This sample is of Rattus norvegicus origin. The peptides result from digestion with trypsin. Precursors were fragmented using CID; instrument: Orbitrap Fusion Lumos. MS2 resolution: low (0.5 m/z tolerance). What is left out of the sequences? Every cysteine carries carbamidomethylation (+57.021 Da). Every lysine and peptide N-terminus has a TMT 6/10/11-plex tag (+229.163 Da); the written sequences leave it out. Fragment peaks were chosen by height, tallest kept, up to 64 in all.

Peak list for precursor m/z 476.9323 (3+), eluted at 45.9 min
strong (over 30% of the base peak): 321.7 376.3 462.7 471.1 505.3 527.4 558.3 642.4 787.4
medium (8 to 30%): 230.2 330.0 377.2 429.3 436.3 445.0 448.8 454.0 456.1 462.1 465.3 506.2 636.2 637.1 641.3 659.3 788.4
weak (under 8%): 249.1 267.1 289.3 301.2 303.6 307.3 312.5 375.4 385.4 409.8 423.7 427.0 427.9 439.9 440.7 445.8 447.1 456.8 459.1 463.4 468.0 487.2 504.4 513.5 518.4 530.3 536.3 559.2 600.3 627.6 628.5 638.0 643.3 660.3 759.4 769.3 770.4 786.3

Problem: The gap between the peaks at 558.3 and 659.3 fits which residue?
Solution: The spacing of 101.0 matches threonine (T), whose residue mass is 101.0.

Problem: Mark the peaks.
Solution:
m/z 376.3: y1 +K
m/z 505.3: y2 +E
m/z 642.4: y3 +H
m/z 436.3: y5 2+ +TQ
m/z 301.2: b1 +A
m/z 429.3: b2 +Q
m/z 558.3: b3 +E
m/z 659.3: b4 +T
m/z 787.4: b5 +Q
m/z 462.7: b6 2+ +H
m/z 527.4: b7 2+ +E
m/z 530.3: a3
m/z 321.7: y3 2+ or b4-H2O 2+
m/z 471.1: prec-H2O 3+
m/z 506.2: y2 13C
m/z 559.2: b3 13C
m/z 643.3: y3 13C
m/z 660.3: b4 13C
m/z 788.4: b5 13C

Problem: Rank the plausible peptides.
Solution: AQETQHEK [99%]

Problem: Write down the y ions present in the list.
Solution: y1, y2, y3 and y5.

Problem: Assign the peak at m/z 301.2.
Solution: The signal at m/z 301.2 is annotated b1: the first residue (A), charge 1+.

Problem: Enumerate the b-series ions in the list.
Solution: b1, b2, b3, b4, b5, b6 and b7.

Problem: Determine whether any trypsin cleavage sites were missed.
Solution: None.